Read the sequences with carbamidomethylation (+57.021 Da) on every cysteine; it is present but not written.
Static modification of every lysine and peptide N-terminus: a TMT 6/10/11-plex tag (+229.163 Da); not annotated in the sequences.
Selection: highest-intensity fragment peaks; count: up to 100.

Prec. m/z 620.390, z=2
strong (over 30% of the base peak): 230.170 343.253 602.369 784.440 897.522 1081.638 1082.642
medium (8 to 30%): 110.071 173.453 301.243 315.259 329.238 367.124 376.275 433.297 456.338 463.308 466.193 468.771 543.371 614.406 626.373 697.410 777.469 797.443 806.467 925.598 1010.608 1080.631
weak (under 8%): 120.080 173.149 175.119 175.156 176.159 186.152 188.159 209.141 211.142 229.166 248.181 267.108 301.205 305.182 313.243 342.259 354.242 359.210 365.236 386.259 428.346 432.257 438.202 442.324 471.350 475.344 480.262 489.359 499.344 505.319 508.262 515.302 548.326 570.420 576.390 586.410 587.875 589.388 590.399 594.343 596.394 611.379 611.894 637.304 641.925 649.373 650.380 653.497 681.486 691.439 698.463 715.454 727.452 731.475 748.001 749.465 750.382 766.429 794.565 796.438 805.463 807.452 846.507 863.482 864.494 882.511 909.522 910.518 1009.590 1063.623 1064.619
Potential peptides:
#1 LISAYSK, 0.80
#2 ILSAYSK, 0.10
#3 LLSAYSK, 0.10
Leucine and isoleucine cannot be told apart here.
Fragment matches under the best match: 376.28 -> y1; 463.31 -> y2; 626.37 -> y3; 697.41 -> y4; 784.44 -> y5; 897.52 -> y6; 343.25 -> b1; 456.34 -> b2; 543.37 -> b3; 614.41 -> b4; 777.47 -> b5; 864.49 -> b6; 766.43 -> y5-H2O; 596.39 -> b4-H2O; 315.26 -> a1; 428.35 -> a2; 586.41 -> a4; 611.38 -> precursor-H2O^2+; 230.17 -> cleaved tag

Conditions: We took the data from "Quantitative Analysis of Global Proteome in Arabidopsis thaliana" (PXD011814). Organism: Arabidopsis thaliana. Sample conditions: material: seedling. Protein cleavage by trypsin. Instrument: Q Exactive; fragmentation: HCD.